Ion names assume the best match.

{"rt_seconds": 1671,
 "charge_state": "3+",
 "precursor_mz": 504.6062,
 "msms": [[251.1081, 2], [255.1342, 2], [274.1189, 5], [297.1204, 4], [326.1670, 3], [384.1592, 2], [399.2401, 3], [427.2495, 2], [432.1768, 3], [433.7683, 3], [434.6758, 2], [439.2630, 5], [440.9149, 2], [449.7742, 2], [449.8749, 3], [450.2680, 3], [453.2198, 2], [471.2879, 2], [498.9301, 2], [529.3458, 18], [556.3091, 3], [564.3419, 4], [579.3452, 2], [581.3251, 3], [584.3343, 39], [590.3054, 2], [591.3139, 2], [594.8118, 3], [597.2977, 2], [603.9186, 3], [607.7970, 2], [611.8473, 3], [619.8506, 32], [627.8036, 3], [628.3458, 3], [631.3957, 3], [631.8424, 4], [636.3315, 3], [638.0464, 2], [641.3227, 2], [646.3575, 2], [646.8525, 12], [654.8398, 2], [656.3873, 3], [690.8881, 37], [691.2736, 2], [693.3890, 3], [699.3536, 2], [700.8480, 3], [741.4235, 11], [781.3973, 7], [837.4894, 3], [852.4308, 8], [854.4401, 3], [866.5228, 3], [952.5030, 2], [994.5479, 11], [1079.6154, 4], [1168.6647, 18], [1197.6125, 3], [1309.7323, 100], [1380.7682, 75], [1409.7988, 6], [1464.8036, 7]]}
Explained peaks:
ion	m/z
b3	274.1189
p-NH3^3+	498.9301
y4	529.3458
y10^2+	584.3343
y11^2+	619.8506
y12-H2O^2+	646.3575
y12-NH3^2+	646.8525
y13^2+	690.8881
y6	741.4235
y8-NH3	994.5479
y12	1309.7323
y13	1380.7682
Best hit: MAAAGVNRPDLLQR, probability 90%
Calculated mass: 1510.8038 Da
Precursor mass error: -4.7 ppm
Intensity explained: 66%
Bond coverage: 6 of 13
From protein: NAD(P)H quinone oxidoreductase, PIG3 family (CCNA_03402, A0A0H3CBI0)
Residues: 39-52
Taxon: Caulobacter vibrioides
Measured neutral mass: 1510.797 Da
Order taken from the database: G5-R8, P9-D10, L11-R14

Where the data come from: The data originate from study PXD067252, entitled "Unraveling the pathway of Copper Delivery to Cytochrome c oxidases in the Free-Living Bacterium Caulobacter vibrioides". Sample from Caulobacter vibrioides NA1000. The sample: strain: NA1000; material: whole cells. Enzyme: trypsin. Mass spectrometer: timsTOF Pro.